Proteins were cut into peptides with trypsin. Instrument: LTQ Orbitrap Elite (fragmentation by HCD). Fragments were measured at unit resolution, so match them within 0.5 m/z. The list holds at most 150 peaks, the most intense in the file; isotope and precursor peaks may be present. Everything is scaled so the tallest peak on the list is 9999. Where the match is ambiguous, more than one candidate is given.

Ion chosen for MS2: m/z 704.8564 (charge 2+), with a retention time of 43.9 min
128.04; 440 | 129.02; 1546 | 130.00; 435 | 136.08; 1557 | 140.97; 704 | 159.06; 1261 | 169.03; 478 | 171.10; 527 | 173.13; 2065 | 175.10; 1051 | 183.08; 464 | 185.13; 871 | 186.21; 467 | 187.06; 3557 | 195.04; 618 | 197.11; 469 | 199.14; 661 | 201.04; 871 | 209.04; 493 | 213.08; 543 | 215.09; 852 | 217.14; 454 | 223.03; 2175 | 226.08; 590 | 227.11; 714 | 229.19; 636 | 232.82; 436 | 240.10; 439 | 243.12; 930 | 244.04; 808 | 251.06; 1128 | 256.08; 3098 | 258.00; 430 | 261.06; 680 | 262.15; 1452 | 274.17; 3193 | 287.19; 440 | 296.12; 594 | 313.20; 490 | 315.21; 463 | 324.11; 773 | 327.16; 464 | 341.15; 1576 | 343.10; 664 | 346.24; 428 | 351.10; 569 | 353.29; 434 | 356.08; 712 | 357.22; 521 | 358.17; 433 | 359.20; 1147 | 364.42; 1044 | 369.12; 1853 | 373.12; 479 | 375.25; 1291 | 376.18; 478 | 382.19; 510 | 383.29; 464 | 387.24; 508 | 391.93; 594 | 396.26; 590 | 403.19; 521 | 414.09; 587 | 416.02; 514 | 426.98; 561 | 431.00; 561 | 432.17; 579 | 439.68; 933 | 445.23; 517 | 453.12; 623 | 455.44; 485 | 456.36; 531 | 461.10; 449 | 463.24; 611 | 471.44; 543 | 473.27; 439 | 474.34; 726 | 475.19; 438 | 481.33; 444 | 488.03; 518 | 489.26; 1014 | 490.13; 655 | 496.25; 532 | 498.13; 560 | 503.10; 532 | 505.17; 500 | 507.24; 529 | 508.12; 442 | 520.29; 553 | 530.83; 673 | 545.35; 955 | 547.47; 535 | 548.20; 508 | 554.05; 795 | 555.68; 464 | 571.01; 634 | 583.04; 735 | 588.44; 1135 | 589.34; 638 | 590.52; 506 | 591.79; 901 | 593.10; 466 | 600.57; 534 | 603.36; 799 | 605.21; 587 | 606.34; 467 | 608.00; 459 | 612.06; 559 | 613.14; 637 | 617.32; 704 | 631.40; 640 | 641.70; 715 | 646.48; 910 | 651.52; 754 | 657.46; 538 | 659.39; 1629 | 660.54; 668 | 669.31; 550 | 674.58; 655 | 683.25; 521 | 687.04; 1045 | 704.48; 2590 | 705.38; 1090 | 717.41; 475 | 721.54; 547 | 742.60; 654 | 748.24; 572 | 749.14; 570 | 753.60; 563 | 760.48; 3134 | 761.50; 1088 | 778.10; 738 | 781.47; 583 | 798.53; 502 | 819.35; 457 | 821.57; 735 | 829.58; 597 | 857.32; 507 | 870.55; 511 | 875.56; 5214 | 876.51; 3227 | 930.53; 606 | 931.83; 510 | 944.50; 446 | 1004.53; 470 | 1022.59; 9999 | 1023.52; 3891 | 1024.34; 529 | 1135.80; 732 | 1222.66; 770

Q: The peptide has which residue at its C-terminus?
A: It is arginine (R).

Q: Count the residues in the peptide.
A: The peptide has 13 residues.

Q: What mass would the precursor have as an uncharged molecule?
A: By the relation M = (m/z − 1.00728) × 2, M is 1407.698 Da.

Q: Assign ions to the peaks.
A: y1 = 175.10 | y2 = 262.15 | y3 = 375.25 | y4 = 474.34 | y5 = 588.44 | y6 = 659.39 | y7 = 760.48 | y8 = 875.56 | y9 = 1022.59 | y11 = 1222.66 | b2 = 187.06 | b3 = 274.17 | b4 = 387.24 | y4-H2O = 456.36 | y9-H2O = 1004.53 | b2-H2O = 169.03 | b3-H2O = 256.08 | b4-H2O = 369.12 | b6-H2O = 631.40 | a2 = 159.06 | a4 = 359.20 | y6 iso1 = 660.54 | y7 iso1 = 761.50 | y8 iso1 = 876.51 | y9 iso1 = 1023.52

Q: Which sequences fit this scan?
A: GESIFDTANVLSR
Posterior probability: 99%